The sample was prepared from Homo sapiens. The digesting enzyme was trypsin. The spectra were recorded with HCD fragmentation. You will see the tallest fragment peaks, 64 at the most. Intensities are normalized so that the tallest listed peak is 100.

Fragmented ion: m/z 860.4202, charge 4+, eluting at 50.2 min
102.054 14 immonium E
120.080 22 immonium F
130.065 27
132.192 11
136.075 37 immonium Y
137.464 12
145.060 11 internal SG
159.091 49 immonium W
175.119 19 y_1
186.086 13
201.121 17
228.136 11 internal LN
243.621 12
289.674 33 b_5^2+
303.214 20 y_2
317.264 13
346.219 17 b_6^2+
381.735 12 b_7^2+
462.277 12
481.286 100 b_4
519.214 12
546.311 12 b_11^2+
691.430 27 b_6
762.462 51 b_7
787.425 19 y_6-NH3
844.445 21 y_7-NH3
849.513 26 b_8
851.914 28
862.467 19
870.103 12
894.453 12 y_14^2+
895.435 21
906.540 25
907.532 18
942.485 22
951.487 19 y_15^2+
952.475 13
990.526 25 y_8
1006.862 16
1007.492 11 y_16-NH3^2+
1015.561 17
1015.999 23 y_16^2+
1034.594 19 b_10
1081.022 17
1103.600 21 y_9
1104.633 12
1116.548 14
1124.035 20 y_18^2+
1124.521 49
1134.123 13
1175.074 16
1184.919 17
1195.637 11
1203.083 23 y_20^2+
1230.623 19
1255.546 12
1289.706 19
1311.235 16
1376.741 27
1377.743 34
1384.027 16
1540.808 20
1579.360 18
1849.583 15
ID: RPLNPLASGQGTSEENTFYSWLEGLC(cam)VEKR [probable]
Chemical formula: C150H232N42O49S; Calculated mass: 3437.6674 Da; Error: -4.6 ppm; Explained intensity: 50%; Protein: ERO1-like protein alpha (ERO1A, Q96HE7); Protein positions: 216-245; Protein's organism: Homo sapiens; Measured neutral mass: 3437.652 Da